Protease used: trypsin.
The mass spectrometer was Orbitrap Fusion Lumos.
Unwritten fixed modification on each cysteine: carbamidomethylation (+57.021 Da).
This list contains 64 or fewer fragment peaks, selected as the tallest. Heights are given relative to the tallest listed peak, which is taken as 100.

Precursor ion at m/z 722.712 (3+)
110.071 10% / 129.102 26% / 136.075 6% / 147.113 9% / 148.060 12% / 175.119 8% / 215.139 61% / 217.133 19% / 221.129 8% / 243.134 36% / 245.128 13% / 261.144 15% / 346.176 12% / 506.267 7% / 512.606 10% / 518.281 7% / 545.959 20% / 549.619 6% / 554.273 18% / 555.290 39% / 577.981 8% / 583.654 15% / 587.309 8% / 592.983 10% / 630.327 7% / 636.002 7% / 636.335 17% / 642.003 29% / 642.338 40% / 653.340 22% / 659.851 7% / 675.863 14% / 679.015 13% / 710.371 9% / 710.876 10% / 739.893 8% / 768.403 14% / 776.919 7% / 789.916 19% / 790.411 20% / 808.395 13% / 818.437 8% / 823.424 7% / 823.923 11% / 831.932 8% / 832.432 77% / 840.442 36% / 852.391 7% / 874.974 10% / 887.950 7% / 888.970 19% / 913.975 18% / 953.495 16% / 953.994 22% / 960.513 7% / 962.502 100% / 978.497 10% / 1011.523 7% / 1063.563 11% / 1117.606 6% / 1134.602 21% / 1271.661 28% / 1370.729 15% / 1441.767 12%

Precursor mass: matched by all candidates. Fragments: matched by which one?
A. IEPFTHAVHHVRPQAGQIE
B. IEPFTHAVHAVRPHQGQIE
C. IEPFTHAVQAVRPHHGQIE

B
Ion matches (b and y): 13 for A, 15 for B and 12 for C.

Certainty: secure
Matched peaks: 110.071 -> Imm-H | 148.060 -> y1 | 215.139 -> a2 | 217.133 -> int PF-CO | 243.134 -> b2 | 245.128 -> int PF | 261.144 -> y2 | 346.176 -> int PFT | 554.273 -> int PFTHA | 636.335 -> y11^2 | 642.003 -> y17^3 | 642.338 -> y17^3 M+1 | 653.340 -> int PFTHAV | 789.916 -> y14^2 | 790.411 -> y14^2 M+1 | 808.395 -> y7 | 831.932 -> y15-NH3^2 | 840.442 -> y15^2 | 913.975 -> y16^2 | 953.495 -> b17^2 | 953.994 -> y17-NH3^2 | 962.502 -> y17^2 | 1063.563 -> y9 | 1134.602 -> y10 | 1271.661 -> y11 | 1370.729 -> y12 | 1441.767 -> y13